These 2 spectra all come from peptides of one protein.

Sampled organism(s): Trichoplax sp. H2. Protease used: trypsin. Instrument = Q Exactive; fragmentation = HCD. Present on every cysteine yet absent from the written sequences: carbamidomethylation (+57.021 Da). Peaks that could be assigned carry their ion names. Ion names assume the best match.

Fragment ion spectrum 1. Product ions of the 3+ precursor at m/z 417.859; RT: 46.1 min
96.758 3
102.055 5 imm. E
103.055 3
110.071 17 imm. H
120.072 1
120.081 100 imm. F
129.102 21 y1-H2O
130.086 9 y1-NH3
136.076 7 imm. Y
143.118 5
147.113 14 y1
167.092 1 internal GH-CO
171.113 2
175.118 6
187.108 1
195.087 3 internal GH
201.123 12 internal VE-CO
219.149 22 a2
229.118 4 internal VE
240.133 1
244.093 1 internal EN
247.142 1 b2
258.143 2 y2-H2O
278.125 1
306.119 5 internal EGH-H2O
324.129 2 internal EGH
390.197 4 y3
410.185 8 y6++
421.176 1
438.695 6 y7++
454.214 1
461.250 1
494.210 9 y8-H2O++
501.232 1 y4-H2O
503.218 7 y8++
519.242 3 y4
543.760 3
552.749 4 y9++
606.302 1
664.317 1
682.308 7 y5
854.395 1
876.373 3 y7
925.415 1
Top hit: FVEGHYENEK
Match probability: 99%
Runners-up: none found

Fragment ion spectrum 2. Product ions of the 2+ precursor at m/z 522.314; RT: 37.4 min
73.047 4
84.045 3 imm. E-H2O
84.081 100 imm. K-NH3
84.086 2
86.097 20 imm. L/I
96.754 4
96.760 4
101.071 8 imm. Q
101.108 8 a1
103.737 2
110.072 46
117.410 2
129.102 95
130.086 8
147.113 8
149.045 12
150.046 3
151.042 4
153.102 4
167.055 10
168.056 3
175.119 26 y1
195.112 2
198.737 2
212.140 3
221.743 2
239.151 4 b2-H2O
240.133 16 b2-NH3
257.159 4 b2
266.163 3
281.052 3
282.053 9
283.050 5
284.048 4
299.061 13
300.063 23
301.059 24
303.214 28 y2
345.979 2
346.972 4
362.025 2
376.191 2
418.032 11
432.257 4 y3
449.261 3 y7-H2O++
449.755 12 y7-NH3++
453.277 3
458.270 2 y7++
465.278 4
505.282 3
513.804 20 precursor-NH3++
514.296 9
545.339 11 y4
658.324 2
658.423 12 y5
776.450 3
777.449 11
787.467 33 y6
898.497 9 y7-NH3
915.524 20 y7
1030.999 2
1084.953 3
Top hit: KQEILEKR
Match probability: 99%
Runners-up: none found

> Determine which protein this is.
Lipoxygenase domain-containing protein (TRIADDRAFT_50085, B3RT70, Trichoplax adhaerens).

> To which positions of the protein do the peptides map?
KQEILEKR (136-143), FVEGHYENEK (469-478).

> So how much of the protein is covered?
18 of 654 residues; coverage 3%.